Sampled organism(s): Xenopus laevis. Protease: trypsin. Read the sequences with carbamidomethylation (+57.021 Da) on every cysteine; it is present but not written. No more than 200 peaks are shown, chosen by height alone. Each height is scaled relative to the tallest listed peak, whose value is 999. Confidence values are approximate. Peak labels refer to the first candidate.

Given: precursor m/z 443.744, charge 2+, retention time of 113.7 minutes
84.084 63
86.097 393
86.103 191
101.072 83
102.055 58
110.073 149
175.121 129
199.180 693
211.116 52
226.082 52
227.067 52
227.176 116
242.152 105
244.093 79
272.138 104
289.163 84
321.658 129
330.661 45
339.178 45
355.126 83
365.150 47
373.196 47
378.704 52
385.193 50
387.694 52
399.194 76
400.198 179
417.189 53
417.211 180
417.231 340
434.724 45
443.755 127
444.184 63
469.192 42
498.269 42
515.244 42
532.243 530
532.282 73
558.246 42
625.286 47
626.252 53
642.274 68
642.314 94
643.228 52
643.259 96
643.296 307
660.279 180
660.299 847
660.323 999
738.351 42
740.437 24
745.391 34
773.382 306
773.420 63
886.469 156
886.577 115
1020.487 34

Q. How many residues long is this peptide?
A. 7 amino acid residues.

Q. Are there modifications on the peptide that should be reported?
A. Negative.

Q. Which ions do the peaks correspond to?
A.
175.121: y1 +R
289.163: y2 +N
417.211: y3 +Q
532.243: y4 +D
660.299: y5 +Q
330.661: y5 2+
773.382: y6 +L
227.176: b2 +LL
272.138: y2-NH3
400.198: y3-NH3
642.314: y5-H2O
643.296: y5-NH3
321.658: y5-H2O 2+
199.180: a2
434.724: parent-H2O 2+
886.469: parent
242.152: internal LQ
244.093: internal QD
86.097: immonium L/I
101.072: immonium Q

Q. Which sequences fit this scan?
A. LLQDQNR - secure